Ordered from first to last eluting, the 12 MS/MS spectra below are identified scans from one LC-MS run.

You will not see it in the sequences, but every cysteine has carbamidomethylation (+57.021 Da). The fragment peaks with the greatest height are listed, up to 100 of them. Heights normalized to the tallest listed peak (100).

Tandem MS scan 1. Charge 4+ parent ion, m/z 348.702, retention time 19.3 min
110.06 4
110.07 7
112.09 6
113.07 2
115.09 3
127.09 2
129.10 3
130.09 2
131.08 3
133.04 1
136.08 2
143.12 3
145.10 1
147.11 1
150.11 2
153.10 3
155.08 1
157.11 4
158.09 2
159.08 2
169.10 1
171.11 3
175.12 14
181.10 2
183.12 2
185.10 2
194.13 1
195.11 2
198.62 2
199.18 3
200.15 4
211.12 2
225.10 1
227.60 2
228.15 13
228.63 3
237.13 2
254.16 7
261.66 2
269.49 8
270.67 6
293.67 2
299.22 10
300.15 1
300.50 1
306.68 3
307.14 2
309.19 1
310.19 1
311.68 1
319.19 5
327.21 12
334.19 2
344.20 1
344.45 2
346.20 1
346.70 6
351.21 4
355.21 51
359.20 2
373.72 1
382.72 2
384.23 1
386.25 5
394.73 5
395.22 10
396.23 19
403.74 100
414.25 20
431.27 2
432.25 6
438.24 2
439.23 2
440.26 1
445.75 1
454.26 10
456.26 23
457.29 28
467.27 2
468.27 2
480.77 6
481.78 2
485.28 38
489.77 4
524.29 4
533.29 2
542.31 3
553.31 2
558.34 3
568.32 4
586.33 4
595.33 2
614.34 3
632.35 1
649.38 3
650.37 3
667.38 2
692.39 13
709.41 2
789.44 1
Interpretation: RAVSATPPRPPSR (confidence 0.99)
Backbone bonds with an ion: 10 of 12
What each peak is: [(403.74, "y(7)++"), (355.21, "y(6)++"), (485.28, "b(5)"), (457.29, "a(5)"), (456.26, "y(4)"), (414.25, "b(4)"), (396.23, "b(4)-H2O"), (175.12, "y(1)"), (228.15, "b(2)"), (692.39, "y(6)-NH3"), (327.21, "b(3)"), (395.22, "y(7)-NH3++"), (454.26, "y(8)++"), (299.22, "a(3)"), (269.49, "y(7)+++"), (254.16, "int PR"), (346.70, "y(6)-NH3++"), (480.77, "y(9)-H2O++"), (112.09, "imm. R-NH3"), (394.73, "y(7)-H2O++"), (386.25, "a(4)"), (157.11, "y(1)-H2O"), (351.21, "int PPR"), (568.32, "b(6)-H2O"), (586.33, "b(6)"), (524.29, "y(10)-H2O++"), (200.15, "a(2)"), (489.77, "y(9)++"), (306.68, "y(5)++"), (171.11, "int AV"), (558.34, "a(6)"), (131.08, "int SA-CO"), (143.12, "int AV-CO"), (228.63, "y(4)++"), (211.12, "b(2)-NH3"), (438.24, "y(4)-H2O"), (533.29, "y(10)++"), (198.62, "b(4)-H2O++"), (439.23, "y(4)-NH3"), (467.27, "b(5)-H2O"), (195.11, "int PP"), (159.08, "int SA"), (709.41, "y(6)"), (359.20, "y(3)"), (158.09, "y(1)-NH3"), (293.67, "b(6)++"), (344.45, "p-NH3++++"), (595.33, "y(5)-NH3"), (632.35, "int PPRPPS"), (789.44, "y(7)-NH3"), (344.20, "p-H2O++++"), (346.20, "y(6)-H2O++"), (310.19, "b(3)-NH3")]

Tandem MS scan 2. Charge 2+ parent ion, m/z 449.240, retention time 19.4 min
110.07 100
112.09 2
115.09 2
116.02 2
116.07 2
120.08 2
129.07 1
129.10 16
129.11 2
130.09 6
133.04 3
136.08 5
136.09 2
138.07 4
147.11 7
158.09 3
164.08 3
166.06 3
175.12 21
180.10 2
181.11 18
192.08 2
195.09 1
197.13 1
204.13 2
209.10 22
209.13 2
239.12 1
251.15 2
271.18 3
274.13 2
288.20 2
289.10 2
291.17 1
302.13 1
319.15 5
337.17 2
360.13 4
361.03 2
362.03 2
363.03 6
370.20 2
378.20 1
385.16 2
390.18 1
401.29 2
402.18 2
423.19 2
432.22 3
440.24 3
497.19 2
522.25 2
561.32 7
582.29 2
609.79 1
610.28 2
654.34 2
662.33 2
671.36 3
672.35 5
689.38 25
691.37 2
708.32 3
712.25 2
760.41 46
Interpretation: HAQCLLR (confidence 0.99)
Backbone bonds with an ion: 6 of 6
What each peak is: [(110.07, "imm. H"), (760.41, "y(6)"), (689.38, "y(5)"), (209.10, "b(2)"), (175.12, "y(1)"), (181.11, "a(2)"), (561.32, "y(4)"), (319.15, "b(3)-H2O"), (672.35, "y(5)-NH3"), (360.13, "int AQC"), (158.09, "y(1)-NH3"), (440.24, "p-H2O++"), (133.04, "imm. C(cam)"), (271.18, "y(2)-NH3"), (112.09, "imm. R-NH3"), (288.20, "y(2)"), (129.11, "imm. R"), (337.17, "b(3)"), (610.28, "b(5)"), (401.29, "y(3)"), (497.19, "b(4)"), (582.29, "a(5)"), (402.18, "int QCL"), (289.10, "int QC")]

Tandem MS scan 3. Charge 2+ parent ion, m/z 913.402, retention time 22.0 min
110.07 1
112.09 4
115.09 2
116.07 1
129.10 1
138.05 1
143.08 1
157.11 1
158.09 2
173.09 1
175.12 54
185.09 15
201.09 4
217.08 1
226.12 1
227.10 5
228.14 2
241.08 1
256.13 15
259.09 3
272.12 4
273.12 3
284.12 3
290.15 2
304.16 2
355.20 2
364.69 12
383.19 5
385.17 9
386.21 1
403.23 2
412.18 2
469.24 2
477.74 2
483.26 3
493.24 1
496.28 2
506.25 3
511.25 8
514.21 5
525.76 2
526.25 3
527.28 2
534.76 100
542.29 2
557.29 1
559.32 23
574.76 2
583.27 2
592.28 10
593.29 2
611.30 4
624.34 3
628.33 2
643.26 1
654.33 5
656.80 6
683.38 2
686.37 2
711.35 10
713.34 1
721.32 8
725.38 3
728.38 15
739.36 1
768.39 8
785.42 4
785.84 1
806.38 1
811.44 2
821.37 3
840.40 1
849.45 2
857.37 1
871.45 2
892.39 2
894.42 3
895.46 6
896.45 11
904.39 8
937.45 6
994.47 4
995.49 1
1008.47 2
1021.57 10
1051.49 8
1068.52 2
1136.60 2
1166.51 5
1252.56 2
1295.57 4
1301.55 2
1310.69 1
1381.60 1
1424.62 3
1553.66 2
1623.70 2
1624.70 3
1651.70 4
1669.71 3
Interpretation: (+42.01)-AAAEEEDGGPEGPNRER (confidence 0.99)
Backbone bonds with an ion: 11 of 16
What each peak is: [(534.76, "y(10)++"), (175.12, "y(1)"), (256.13, "b(3)"), (185.09, "b(2)"), (728.38, "y(6)"), (711.35, "y(6)-NH3"), (592.28, "y(11)++"), (385.17, "b(4)"), (721.32, "y(13)++"), (1051.49, "y(10)-NH3"), (904.39, "p-H2O++"), (656.80, "y(12)++"), (937.45, "y(8)-NH3"), (227.10, "int PE"), (514.21, "b(5)"), (654.33, "y(5)-NH3"), (201.09, "int AE"), (112.09, "imm. R-NH3"), (1295.57, "y(12)-NH3"), (994.47, "y(9)-NH3"), (272.12, "int AAE"), (259.09, "int EE"), (526.25, "y(10)-NH3++"), (284.12, "int GPE"), (821.37, "y(15)++"), (506.25, "y(9)++"), (304.16, "y(2)"), (477.74, "y(8)++"), (583.27, "y(11)-H2O++"), (1553.66, "y(14)-NH3"), (1068.52, "y(10)"), (158.09, "y(1)-NH3"), (115.09, "int AA-CO"), (228.14, "a(3)"), (1623.70, "y(15)-H2O"), (525.76, "y(10)-H2O++"), (840.40, "y(7)-NH3"), (643.26, "b(6)"), (143.08, "int AA"), (157.11, "y(1)-H2O"), (785.84, "y(14)++"), (241.08, "int EE-H2O"), (173.09, "int AE-CO")]

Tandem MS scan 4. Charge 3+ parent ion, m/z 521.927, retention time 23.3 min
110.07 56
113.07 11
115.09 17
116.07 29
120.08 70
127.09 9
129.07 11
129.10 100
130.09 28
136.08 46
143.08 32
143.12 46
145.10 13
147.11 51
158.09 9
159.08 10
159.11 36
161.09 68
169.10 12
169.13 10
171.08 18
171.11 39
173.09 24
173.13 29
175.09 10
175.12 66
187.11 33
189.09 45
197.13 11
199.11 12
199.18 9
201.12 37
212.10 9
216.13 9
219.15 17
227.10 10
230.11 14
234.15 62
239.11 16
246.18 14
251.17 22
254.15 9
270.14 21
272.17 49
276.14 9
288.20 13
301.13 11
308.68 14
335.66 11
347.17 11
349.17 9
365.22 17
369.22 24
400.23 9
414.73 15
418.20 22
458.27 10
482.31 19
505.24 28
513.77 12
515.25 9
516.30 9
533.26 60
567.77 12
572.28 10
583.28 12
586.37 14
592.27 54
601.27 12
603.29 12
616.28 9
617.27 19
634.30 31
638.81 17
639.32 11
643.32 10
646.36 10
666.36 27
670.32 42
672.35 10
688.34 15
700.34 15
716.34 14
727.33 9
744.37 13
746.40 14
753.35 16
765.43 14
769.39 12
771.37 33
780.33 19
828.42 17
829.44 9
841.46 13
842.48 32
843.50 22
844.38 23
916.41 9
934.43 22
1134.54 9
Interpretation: TSVAASLYHTPSDSK (confidence 0.99)
Backbone bonds with an ion: 11 of 14
What each peak is: [(129.10, "y(1)-H2O"), (161.09, "a(2)"), (234.15, "y(2)"), (533.26, "y(5)"), (110.07, "imm. H"), (147.11, "y(1)"), (136.08, "imm. Y"), (189.09, "b(2)"), (771.37, "y(7)"), (634.30, "y(6)"), (130.09, "y(1)-NH3"), (934.43, "y(8)"), (270.14, "b(3)-H2O"), (171.08, "b(2)-H2O"), (638.81, "y(12)++"), (753.35, "y(7)-H2O"), (688.34, "y(13)++"), (603.29, "y(11)++"), (567.77, "y(10)++"), (175.09, "y(3)++"), (216.13, "y(2)-H2O"), (916.41, "y(8)-H2O"), (349.17, "y(3)"), (1134.54, "y(10)")]

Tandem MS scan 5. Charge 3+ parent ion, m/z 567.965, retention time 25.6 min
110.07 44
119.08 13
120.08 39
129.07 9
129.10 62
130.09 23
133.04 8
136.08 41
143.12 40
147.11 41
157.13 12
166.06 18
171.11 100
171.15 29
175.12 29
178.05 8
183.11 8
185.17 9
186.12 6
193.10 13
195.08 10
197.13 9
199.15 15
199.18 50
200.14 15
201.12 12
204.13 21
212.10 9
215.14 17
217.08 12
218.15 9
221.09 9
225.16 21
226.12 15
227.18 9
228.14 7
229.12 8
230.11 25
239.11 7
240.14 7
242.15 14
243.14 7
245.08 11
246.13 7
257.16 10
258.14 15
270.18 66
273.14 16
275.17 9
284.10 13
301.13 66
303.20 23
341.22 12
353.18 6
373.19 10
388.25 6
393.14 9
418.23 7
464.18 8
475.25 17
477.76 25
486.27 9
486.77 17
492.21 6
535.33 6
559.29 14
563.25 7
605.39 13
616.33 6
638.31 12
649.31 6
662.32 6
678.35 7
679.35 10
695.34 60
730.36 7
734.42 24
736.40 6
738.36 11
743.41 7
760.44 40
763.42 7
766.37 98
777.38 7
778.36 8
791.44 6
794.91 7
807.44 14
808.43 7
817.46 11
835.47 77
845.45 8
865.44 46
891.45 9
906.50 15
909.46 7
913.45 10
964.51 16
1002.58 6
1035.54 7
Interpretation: ILDENDNKPQFLQK (confidence 0.99)
Backbone bonds with an ion: 9 of 13
What each peak is: [(129.10, "y(1)-H2O"), (199.18, "a(2)"), (147.11, "y(1)"), (760.44, "y(6)"), (120.08, "imm. F"), (130.09, "y(1)-NH3"), (258.14, "y(2)-NH3"), (738.36, "y(12)++"), (257.16, "y(2)-H2O"), (275.17, "y(2)"), (227.18, "b(2)"), (794.91, "y(13)++"), (743.41, "y(6)-NH3"), (388.25, "y(3)"), (535.33, "y(4)"), (616.33, "y(10)++"), (649.31, "b(11)-NH3++"), (1002.58, "y(8)")]

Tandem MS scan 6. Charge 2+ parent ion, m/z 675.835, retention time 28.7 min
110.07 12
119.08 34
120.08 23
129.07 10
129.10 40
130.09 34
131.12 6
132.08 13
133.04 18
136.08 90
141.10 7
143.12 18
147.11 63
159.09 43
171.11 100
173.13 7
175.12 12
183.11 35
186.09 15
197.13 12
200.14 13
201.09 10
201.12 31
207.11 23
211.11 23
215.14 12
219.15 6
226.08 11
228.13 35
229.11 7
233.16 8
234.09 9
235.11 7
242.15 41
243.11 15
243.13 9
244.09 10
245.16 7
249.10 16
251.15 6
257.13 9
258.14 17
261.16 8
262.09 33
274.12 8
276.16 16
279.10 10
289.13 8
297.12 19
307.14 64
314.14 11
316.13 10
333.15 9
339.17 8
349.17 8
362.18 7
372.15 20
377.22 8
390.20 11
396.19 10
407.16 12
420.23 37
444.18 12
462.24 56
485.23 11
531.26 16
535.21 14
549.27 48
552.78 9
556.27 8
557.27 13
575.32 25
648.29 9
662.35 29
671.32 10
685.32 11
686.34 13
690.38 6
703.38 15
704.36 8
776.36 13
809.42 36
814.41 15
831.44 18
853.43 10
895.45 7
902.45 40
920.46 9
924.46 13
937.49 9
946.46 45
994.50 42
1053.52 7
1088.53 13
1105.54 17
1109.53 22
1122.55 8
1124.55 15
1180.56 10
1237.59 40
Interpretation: IGAYDQQIWEK (confidence 0.99)
Backbone bonds with an ion: 10 of 10
What each peak is: [(171.11, "b(2)"), (136.08, "imm. Y"), (147.11, "y(1)"), (462.24, "y(3)"), (946.46, "y(7)"), (159.09, "imm. W"), (242.15, "b(3)"), (129.10, "y(1)-H2O"), (1237.59, "y(10)"), (130.09, "y(1)-NH3"), (575.32, "y(4)"), (1109.53, "y(8)"), (831.44, "y(6)"), (143.12, "a(2)"), (258.14, "y(2)-H2O"), (276.16, "y(2)"), (814.41, "y(6)-NH3"), (703.38, "y(5)"), (535.21, "int YDQQ"), (557.27, "int QIWE"), (776.36, "b(7)"), (407.16, "int YDQ"), (485.23, "int DQQI"), (1180.56, "y(9)"), (648.29, "b(6)")]
Further peaks fit a co-eluting peptide: LNQGQFIELCK, charge 2, m/z 675.35; its peaks: b(2) 228.13, y(2) 307.14, y(3) 420.23, y(4) 549.27, y(5) 662.35, y(6) 809.42, y(7) 937.49, y(8) 994.50

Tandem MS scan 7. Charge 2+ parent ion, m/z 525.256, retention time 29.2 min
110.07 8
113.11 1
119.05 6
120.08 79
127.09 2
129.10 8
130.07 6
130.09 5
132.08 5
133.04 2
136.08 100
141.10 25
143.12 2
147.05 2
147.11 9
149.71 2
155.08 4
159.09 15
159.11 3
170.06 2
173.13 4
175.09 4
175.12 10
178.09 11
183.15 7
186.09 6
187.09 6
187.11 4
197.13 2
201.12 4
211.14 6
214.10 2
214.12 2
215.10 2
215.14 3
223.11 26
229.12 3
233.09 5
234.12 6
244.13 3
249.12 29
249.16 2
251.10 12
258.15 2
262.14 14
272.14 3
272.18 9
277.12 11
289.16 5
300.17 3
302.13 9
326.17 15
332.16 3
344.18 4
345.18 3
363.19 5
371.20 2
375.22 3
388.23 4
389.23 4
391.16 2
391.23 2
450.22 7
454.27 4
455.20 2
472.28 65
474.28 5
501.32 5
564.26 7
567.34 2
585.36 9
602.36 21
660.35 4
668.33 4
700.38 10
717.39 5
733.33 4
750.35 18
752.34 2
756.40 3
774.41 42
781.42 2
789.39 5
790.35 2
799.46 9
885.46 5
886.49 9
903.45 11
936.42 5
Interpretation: LWWNSSEK (confidence 0.90)
Backbone bonds with an ion: 6 of 7
What each peak is: [(750.35, "y(6)"), (159.09, "imm. W"), (147.11, "y(1)"), (272.18, "a(2)"), (129.10, "y(1)-H2O"), (564.26, "y(5)"), (450.22, "y(4)"), (363.19, "y(3)"), (130.09, "y(1)-NH3"), (936.42, "y(7)"), (300.17, "b(2)"), (345.18, "y(3)-H2O"), (258.15, "y(2)-H2O")]
Further peaks fit a co-eluting peptide: FEGDTLVNR, charge 2, m/z 525.76; its peaks: y(1) 175.12, b(2) 277.12, y(2) 289.16, y(3) 388.23, y(4) 501.32, y(5) 602.36, y(6) 717.39, y(7) 774.41, y(8) 903.45

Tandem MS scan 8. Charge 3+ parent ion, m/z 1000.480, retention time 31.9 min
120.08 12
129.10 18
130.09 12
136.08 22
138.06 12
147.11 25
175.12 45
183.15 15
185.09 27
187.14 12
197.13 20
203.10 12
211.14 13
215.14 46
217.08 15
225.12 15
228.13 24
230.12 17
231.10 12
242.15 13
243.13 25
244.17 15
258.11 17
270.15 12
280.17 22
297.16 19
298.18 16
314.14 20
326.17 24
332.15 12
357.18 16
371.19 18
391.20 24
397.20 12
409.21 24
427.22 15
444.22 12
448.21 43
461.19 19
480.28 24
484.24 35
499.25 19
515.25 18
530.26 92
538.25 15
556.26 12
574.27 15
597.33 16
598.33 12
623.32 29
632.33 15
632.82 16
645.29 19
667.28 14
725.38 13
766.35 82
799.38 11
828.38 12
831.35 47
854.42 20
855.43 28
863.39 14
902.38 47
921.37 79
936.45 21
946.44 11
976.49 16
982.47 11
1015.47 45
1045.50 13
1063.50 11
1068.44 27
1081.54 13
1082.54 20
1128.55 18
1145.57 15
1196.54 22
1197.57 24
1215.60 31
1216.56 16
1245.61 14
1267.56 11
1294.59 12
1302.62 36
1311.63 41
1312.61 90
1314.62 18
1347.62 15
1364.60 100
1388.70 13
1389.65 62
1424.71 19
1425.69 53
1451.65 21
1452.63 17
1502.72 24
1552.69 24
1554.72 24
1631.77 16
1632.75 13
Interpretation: GEHTQNVPLSVTLATSPAQFPCTDGTDR (confidence 0.99)
Backbone bonds with an ion: 15 of 27
What each peak is: [(1364.60, "y(12)"), (766.35, "b(7)"), (921.37, "y(8)"), (175.12, "y(1)"), (448.21, "y(4)"), (1215.60, "y(23)-NH3++"), (623.32, "b(12)-H2O++"), (1068.44, "y(9)"), (1552.69, "y(14)"), (391.20, "y(3)"), (280.17, "int PLS-H2O"), (1451.65, "y(13)"), (297.16, "int PAQ"), (461.19, "y(8)++"), (298.18, "int PLS"), (632.82, "b(12)++ iso1"), (357.18, "int ATSP"), (976.49, "b(9)"), (632.33, "b(12)++"), (1145.57, "b(11)-NH3"), (1245.61, "b(12)-H2O"), (863.39, "b(8)"), (667.28, "b(6)"), (1045.50, "b(10)-H2O"), (120.08, "imm. F"), (1063.50, "b(10)"), (1267.56, "y(11)")]
Further peaks fit a co-eluting peptide: ELTTEIDNNIEQISSYK, charge 2, m/z 998.99; its peaks: y(1) 147.11, b(2) 243.13, y(4) 484.24, b(5) 574.27, y(5) 597.33, y(7) 854.42

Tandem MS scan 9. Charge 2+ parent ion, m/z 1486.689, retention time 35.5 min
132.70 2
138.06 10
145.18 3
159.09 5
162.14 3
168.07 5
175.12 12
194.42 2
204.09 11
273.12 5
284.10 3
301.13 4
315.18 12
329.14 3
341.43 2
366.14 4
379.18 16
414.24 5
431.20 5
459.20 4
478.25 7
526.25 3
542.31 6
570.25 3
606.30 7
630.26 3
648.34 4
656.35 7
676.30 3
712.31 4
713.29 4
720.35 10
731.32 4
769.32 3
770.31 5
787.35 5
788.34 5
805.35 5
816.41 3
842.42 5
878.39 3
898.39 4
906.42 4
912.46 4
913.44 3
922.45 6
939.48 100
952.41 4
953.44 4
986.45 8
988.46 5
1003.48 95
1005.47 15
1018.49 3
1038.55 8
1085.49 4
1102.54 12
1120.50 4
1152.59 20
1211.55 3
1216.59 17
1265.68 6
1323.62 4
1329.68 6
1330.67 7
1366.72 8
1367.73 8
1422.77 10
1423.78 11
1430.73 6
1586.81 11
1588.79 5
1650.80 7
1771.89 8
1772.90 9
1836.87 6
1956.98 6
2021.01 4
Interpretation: ASNWSTTGFGQGQGYTINVPWNQVGM(+15.99)R (confidence 0.99)
Backbone bonds with an ion: 16 of 26
What each peak is: [(939.48, "y(8)-CH4SO"), (1003.48, "y(8)"), (1152.59, "y(10)-CH4SO"), (1216.59, "y(10)"), (379.18, "y(3)"), (1102.54, "y(9)"), (175.12, "y(1)"), (315.18, "y(3)-CH4SO"), (1586.81, "y(14)-CH4SO"), (720.35, "y(6)"), (1772.90, "y(16)-CH4SO iso1"), (986.45, "y(8)-NH3"), (1038.55, "y(9)-CH4SO"), (1367.73, "y(12)-CH4SO iso1"), (1771.89, "y(16)-CH4SO"), (1366.72, "y(12)-CH4SO"), (478.25, "y(4)"), (606.30, "y(5)"), (1650.80, "y(14)"), (656.35, "y(6)-CH4SO"), (1265.68, "y(11)-CH4SO"), (1430.73, "y(12)"), (542.31, "y(5)-CH4SO"), (1329.68, "y(11)"), (414.24, "y(4)-CH4SO"), (273.12, "b(3)"), (159.09, "imm. W"), (787.35, "b(8)-H2O"), (805.35, "b(8)"), (906.42, "y(7)"), (952.41, "b(9)"), (459.20, "b(4)")]

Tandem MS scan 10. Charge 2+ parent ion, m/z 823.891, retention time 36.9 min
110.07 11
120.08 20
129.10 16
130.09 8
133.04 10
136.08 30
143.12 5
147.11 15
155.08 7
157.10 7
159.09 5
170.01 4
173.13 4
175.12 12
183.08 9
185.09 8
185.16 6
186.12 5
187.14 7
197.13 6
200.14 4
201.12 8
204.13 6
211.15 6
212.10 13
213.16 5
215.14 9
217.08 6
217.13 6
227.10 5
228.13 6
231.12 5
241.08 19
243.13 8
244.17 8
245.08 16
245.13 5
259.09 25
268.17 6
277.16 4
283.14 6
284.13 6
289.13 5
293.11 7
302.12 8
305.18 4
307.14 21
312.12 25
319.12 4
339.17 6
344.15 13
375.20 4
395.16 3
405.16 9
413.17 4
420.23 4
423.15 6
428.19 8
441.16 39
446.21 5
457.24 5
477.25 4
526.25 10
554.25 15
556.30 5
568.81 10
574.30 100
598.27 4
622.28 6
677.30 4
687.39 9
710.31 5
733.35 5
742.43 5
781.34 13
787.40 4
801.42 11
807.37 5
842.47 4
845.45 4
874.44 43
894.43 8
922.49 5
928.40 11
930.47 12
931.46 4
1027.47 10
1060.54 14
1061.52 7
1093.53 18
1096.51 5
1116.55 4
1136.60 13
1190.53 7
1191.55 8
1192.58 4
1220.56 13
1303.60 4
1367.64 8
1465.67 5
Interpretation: (-17.03)-QAEEIYENIPGLCK (confidence 0.99)
Backbone bonds with an ion: 12 of 13
What each peak is: [(574.30, "y(5)"), (441.16, "b(4)"), (136.08, "imm. Y"), (312.12, "b(3)"), (307.14, "y(2)"), (1093.53, "y(9)"), (129.10, "y(1)-H2O"), (554.25, "b(5)"), (147.11, "y(1)"), (930.47, "y(8)"), (801.42, "y(7)"), (133.04, "imm. C(cam)"), (526.25, "a(5)"), (183.08, "b(2)"), (687.39, "y(6)"), (428.19, "int PGLC"), (130.09, "y(1)-NH3"), (155.08, "a(2)"), (284.13, "a(3)"), (268.17, "int IPG"), (423.15, "b(4)-H2O"), (289.13, "y(2)-H2O"), (477.25, "y(4)"), (413.17, "a(4)"), (420.23, "y(3)")]

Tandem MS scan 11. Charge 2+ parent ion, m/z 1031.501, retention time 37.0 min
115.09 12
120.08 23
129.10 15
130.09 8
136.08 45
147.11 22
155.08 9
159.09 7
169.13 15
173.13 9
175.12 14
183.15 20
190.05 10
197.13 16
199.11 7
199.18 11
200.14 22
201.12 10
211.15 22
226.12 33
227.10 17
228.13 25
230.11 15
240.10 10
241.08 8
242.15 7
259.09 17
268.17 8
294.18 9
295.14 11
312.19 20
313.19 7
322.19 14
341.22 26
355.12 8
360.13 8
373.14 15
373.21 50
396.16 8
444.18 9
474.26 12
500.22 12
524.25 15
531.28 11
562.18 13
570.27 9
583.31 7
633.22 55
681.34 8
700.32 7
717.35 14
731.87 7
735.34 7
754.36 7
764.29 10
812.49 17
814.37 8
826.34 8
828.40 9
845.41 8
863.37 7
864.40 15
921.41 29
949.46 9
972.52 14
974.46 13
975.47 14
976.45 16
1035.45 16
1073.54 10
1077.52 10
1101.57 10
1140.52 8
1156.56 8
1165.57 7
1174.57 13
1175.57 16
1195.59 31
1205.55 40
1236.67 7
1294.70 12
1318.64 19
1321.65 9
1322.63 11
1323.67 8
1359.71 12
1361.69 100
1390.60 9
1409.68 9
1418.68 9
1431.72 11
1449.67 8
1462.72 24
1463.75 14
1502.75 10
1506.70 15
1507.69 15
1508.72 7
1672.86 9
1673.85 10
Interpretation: EEMPITPYECPLLNSLR (confidence 0.99)
Backbone bonds with an ion: 8 of 16
What each peak is: [(1361.69, "y(11)"), (136.08, "imm. Y"), (1462.72, "y(12)"), (812.49, "y(7)"), (259.09, "b(2)"), (972.52, "y(8)"), (175.12, "y(1)"), (1673.85, "y(14) iso1"), (1101.57, "y(9)"), (1672.86, "y(14)"), (681.34, "y(11)++"), (241.08, "b(2)-H2O"), (731.87, "y(12)++")]

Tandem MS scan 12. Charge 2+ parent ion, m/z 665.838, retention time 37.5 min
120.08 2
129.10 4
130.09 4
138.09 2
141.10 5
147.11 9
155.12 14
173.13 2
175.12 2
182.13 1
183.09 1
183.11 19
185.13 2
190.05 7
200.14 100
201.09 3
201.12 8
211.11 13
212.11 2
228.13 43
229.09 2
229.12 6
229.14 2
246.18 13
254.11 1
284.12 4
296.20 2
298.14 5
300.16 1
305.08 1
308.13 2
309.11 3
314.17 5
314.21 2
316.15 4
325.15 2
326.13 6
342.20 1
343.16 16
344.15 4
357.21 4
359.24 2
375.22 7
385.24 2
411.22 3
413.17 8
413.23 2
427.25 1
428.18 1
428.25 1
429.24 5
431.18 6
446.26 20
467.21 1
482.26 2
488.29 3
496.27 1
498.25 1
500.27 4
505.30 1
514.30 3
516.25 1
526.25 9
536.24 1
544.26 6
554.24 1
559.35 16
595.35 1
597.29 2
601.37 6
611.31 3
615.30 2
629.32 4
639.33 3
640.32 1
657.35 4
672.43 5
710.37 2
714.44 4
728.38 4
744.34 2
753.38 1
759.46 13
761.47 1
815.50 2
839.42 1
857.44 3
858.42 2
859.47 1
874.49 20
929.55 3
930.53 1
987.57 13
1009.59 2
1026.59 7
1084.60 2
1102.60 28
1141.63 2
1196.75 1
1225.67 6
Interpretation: (+42.01)-M(+15.99)DPNTIIEALR (confidence 0.90)
Backbone bonds with an ion: 9 of 10
What each peak is: [(190.05, "b(1)"), (1026.59, "y(9)"), (601.37, "y(5)"), (714.44, "y(6)"), (488.29, "y(4)"), (929.55, "y(8)"), (1141.63, "y(10)"), (175.12, "y(1)"), (359.24, "y(3)"), (815.50, "y(7)"), (505.30, "y(9)-NH3++"), (305.08, "b(2)")]
Further peaks fit a co-eluting peptide: NLDLDSIIAEVK, charge 2, m/z 665.37; its peaks: y(1) 147.11, b(2) 228.13, y(2) 246.18, b(3) 343.16, y(3) 375.22, y(4) 446.26, y(5) 559.35, y(6) 672.43, y(7) 759.46, y(8) 874.49, y(9) 987.57, y(10) 1102.60

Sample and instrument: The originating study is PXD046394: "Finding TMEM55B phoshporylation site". The origin of the sample is Homo sapiens. Sample conditions: strain: U2OS; material: cells; genotype: TMEM55B wild type-GFP expression (adenovirus); extract: GFP pull-down, gel band, chymotrypsin digest. Spectra were recorded on Orbitrap Fusion Lumos using HCD fragmentation.